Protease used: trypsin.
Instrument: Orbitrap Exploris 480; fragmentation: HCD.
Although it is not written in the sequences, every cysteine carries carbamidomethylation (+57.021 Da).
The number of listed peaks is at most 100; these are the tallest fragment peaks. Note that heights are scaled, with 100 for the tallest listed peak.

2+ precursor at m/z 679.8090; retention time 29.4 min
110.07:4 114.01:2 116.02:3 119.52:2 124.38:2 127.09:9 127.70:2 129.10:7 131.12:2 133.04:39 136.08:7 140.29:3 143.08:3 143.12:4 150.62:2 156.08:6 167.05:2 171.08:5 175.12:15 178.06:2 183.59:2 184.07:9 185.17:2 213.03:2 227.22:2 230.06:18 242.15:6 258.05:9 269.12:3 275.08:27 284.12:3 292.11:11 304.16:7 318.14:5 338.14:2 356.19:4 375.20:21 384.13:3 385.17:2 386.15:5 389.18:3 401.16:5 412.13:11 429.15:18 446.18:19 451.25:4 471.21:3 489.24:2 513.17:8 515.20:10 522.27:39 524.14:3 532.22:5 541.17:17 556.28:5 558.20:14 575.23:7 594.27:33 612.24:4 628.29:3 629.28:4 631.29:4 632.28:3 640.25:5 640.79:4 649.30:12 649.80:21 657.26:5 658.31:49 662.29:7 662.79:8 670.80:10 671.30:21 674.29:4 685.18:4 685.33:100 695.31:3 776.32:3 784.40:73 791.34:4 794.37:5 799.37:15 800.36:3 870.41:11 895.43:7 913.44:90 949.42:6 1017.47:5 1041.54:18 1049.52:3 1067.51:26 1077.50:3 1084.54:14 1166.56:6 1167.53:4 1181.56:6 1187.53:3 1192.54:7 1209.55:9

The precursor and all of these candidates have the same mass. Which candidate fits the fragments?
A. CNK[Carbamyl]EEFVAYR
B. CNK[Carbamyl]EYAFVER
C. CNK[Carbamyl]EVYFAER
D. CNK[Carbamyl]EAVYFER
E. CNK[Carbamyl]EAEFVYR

Answer: C
Matched b and y ion counts: 7 for A, 8 for B, 12 for C, 8 for D and 7 for E.

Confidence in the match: very likely, 90%
Interpreted peaks: 685.33 y(5), 913.44 y(7), 784.40 y(6), 522.27 y(4), 133.04 a(1), 275.08 b(2), 1067.51 y(8)-NH3, 671.30 parent-NH3++, 375.20 y(3), 446.18 b(3), 429.15 b(3)-NH3, 175.12 y(1), 558.20 b(4)-NH3, 1084.54 y(8), 670.80 parent-H2O++, 258.05 b(2)-NH3, 895.43 y(7)-H2O, 304.16 y(2), 575.23 b(4), 136.08 imm(Y), 1181.56 y(9)-NH3, 657.26 b(5)-NH3, 674.29 b(5)